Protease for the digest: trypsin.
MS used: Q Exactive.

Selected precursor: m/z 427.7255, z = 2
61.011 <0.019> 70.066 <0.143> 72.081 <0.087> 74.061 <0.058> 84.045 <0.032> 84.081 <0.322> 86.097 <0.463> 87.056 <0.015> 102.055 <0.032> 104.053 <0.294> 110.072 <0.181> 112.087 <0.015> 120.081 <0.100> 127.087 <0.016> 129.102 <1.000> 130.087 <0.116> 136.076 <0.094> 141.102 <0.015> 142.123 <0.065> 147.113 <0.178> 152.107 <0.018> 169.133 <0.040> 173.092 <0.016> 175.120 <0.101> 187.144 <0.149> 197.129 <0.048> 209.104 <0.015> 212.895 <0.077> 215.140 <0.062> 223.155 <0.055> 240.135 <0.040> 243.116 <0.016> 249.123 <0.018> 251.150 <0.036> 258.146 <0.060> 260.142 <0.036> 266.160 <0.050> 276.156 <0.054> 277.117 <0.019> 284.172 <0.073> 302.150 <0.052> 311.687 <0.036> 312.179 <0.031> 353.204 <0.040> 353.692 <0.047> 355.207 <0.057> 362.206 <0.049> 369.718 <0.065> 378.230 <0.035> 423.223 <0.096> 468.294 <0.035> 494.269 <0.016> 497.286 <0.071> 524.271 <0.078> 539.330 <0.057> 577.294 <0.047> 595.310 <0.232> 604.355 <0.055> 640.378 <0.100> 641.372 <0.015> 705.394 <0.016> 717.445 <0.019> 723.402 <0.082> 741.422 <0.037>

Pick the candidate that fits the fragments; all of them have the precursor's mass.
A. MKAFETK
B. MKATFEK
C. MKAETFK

Select B (MKATFEK). b and y ion matches: 6 for A, 8 for B and 6 for C.

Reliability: 0.99
Ions assigned: 129.102 y1-H2O, 84.081 imm(K-NH3), 104.053 imm(M), 595.310 y5, 147.113 y1, 130.087 y1-NH3, 120.081 imm(F), 423.223 y3, 723.402 y6, 524.271 y4, 258.146 y2-H2O, 74.061 imm(T), 276.156 y2, 362.206 y6(2+), 577.294 y5-H2O, 353.692 y6-NH3(2+), 260.142 b2, 84.045 imm(E-H2O), 102.055 imm(E), 705.394 y6-H2O, 243.116 b2-NH3